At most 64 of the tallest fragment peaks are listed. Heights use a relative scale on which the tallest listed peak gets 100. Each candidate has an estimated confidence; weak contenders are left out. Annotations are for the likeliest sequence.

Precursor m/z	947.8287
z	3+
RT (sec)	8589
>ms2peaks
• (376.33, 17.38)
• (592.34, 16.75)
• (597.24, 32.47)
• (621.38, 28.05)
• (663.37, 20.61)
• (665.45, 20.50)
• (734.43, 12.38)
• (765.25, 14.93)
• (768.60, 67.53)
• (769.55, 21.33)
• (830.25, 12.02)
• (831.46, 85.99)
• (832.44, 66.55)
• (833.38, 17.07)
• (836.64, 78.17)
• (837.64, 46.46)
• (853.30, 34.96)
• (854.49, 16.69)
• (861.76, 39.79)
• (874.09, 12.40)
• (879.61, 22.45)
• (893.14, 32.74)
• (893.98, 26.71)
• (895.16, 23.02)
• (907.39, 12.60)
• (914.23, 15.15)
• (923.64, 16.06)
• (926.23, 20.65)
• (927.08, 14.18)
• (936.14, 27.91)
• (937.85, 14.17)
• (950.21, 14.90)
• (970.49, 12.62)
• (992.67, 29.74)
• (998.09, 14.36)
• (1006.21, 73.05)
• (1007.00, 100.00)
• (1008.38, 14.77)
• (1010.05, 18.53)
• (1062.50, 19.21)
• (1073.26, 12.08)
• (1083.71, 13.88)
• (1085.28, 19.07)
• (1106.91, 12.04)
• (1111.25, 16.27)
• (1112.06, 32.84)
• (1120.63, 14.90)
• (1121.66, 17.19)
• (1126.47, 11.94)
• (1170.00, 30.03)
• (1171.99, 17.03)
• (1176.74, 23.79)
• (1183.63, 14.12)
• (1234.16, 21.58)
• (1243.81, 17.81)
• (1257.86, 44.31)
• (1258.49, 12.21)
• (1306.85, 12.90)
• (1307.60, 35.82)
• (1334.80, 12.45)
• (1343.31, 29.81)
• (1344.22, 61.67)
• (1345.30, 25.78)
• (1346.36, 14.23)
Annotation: 376.33 y1 +K[TMT6plex] | 592.34 y3 +SE | 663.37 y4 +A | 734.43 y5 +A | 831.46 y6 +P | 1307.60 y10 | 768.60 y11++ +C[Nethylmaleimide] | 861.76 y13++ +AD | 926.23 y14++ +E | 1111.25 y18++ | 621.38 b3 +[TMT6plex]-VYE | 765.25 b5 +GS | 1120.63 b8 +ILE | 1306.85 b10 +AD | 836.64 b12++ +C[Nethylmaleimide]D[Cation:Na] | 893.14 b13++ +I | 1006.21 b15++ +LI
Candidates:
1. [TMT6plex]-VYEGSILEADC[Nethylmaleimide]DILIPAASEK[TMT6plex] with a sodium ion in place of a proton (+21.982 Da) (unlocalised) | 0.90
Protein match: Glutamate dehydrogenase 1, mitochondrial (Glud1, P26443) | Species: Mus musculus | Neutral mass: 2840.464 Da

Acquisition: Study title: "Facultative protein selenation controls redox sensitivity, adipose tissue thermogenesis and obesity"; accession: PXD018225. Species: Mus musculus. The enzyme used for digestion was trypsin. MS2 spectra: CID, acquired on LTQ Orbitrap Velos. Fragment masses are of low resolution, good to about 0.5 m/z.